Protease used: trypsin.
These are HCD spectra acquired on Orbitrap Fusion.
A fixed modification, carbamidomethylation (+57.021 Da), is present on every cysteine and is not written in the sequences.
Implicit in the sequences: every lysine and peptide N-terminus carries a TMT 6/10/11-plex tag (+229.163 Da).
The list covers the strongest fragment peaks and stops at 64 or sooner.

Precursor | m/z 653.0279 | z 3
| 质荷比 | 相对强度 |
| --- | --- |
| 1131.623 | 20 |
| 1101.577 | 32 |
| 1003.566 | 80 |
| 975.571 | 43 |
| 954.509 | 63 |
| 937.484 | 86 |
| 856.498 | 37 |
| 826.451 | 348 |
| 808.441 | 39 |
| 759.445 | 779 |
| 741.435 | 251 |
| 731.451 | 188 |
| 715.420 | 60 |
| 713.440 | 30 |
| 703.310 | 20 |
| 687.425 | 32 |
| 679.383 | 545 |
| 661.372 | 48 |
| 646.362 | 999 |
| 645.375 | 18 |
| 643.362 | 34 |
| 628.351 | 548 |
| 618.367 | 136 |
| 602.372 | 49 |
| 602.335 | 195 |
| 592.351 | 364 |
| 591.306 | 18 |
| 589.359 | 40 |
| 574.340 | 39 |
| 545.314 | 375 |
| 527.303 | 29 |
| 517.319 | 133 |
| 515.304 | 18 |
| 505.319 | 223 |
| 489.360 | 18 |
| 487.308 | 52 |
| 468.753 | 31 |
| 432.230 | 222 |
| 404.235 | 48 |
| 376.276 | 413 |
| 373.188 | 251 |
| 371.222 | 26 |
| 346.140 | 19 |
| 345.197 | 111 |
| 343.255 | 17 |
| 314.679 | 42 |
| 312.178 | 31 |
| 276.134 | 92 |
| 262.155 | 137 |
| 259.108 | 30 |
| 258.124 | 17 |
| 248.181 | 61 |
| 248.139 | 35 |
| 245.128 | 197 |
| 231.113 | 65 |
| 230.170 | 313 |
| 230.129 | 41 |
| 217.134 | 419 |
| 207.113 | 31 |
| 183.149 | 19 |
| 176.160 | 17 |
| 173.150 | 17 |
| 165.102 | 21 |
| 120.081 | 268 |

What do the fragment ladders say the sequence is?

The neutral mass is 1956.062 Da for the 3+ precursor at m/z 653.0279.

y series, read from the C-terminus, starting from water plus a proton (19.018):
y1 376.276: +357.258 = K(+229.16)
y2 505.319: +129.043 = E
y3 592.351: +87.032 = S
y4 679.383: +87.032 = S
y5 826.451: +147.068 = F
y6 954.509: +128.058 = Q
y7 1101.577: +147.068 = F
MH+ - last y ion: 855.49 = residues not identified by this step

The b ladder begins at 1.007 (a proton) and is read from the N-terminus:
b1 345.197: +344.190 = D with the terminal +229.16
b2 432.230: +87.033 = S
b3 545.314: +113.084 = L/I
b4 646.362: +101.048 = T
b5 759.445: +113.083 = L/I
b6 856.498: +97.053 = P
b7 1003.566: +147.068 = F
b8 1131.623: +128.057 = Q

Matched to DSLTLPFQFSSEK, 1956.061 Da calc. The masses do not tell L from I, so that choice is not read from the ladders.

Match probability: 0.99
Interpreted peaks:
376.276,y1
505.319,y2
592.351,y3
679.383,y4
826.451,y5
954.509,y6
1101.577,y7
345.197,b1
432.230,b2
545.314,b3
646.362,b4
759.445,b5
856.498,b6
1003.566,b7
1131.623,b8
487.308,y2-H2O
574.340,y3-H2O
661.372,y4-H2O
808.441,y5-H2O
937.484,y6-NH3
468.753,y6-H2O^2
591.306,y8-NH3^2
527.303,b3-H2O
628.351,b4-H2O
741.435,b5-H2O
404.235,a2
517.319,a3
618.367,a4
731.451,a5
975.571,a7
217.134,int PF-CO
245.128,int PF
248.139,int FQ-CO
276.134,int FQ
373.188,int PFQ
120.081,Imm-F
230.170,tag ion